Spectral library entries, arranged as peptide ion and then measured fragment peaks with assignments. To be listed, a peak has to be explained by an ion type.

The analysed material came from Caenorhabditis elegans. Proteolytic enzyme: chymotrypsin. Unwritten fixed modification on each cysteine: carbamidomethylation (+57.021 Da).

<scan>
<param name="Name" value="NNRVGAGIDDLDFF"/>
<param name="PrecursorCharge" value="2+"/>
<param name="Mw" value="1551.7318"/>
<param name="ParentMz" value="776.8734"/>
<mzs>1240.59 1012.48 897.45 235.11 385.19 754.43 669.34 313.15 782.43 612.32 229.12 484.26 1223.57 1125.56 344.14 166.09 201.12 995.45 459.17 584.33 541.29 456.27 231.06 994.47 652.32 368.17 506.74 880.43 595.30 171.11 401.17 286.14 765.40 263.10 467.23 212.07 326.17</mzs>
<intensities>1000 829 249 217 201 199 179 163 148 144 115 103 102 97 97 90 85 76 55 55 54 52 51 49 46 44 44 41 37 36 35 34 33 28 26 25 23</intensities>
<label>"b12" "b10" "b9" "internal DF-28" "b3" "a8" "b7" "y2" "b8" "b6" "internal ID" "b4" "b12-17" "b11" "internal IDD" "y1" "internal ID-28" "b10-17" "internal DDLD" "a6" "b5" "a4" "internal DD" "b10-18" "b7-17" "b3-17" "b10^2+" "b9-17" "b6-17" "internal GI" "internal GIDD" "internal GID" "b8-17" "internal DF" "b4-17" "b2-17" "b7-18^2+"</label>
</scan>
Confidence: near certain

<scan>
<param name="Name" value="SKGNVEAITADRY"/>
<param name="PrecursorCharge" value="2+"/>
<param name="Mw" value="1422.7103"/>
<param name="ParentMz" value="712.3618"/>
<mzs>1208.59 938.46 809.42 625.30 738.38 1037.53 216.13 1151.57 338.18 182.08 187.07 159.08 136.08 198.12 458.27 370.17 486.27 271.14 256.13 920.45</mzs>
<intensities>1000 883 470 263 257 224 219 209 197 152 140 118 114 109 95 94 92 85 80 76</intensities>
<label>"y11" "y8" "y7" "y5" "y6" "y9" "b2" "y10" "y2" "y1" "internal AD" "internal AD-28" "immonium Y" "b2-18" "a5" "b4-17" "b5" "internal GNV" "b3-17" "y8-18"</label>
</scan>
Confidence: near certain

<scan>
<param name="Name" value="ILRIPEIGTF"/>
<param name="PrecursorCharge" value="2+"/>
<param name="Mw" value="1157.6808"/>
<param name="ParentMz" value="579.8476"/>
<mzs>722.46 892.56 166.09 306.15 835.54 383.28 694.46 120.08 807.55 267.13 965.61 496.36 864.57 159.08 975.60 993.61 227.10 249.12 932.52 468.37 199.18 366.25 131.08 340.19 419.23 1045.60 914.51 1027.59 570.84 593.41 199.11 645.33 479.34 227.18 297.21 272.16 663.34 496.29 817.53 355.28 171.11 446.79 324.16</mzs>
<intensities>1000 415 341 244 214 210 183 174 157 144 132 115 91 89 77 72 71 70 70 54 53 50 40 38 33 33 33 30 30 26 23 22 21 20 17 17 16 15 13 13 13 12 11</intensities>
<label>"b6" "b8" "y1" "y3-18" "b7" "b3" "a6" "immonium F" "a7" "y2" "a9" "b4" "a8" "internal GT" "b9-18" "b9" "internal PE" "y2-18" "y8" "a4" "a2" "b3-17" "internal GT-28" "internal IPE" "y4-18" "y9" "y8-18" "y9-18" "precursor-18^2+" "b5" "internal PE-28" "y6-18" "b4-17" "b2" "b5^2+" "internal IGT" "y6" "internal RIPE" "b7-18" "a3" "internal IG" "b8^2+" "y3"</label>
</scan>
Confidence: near certain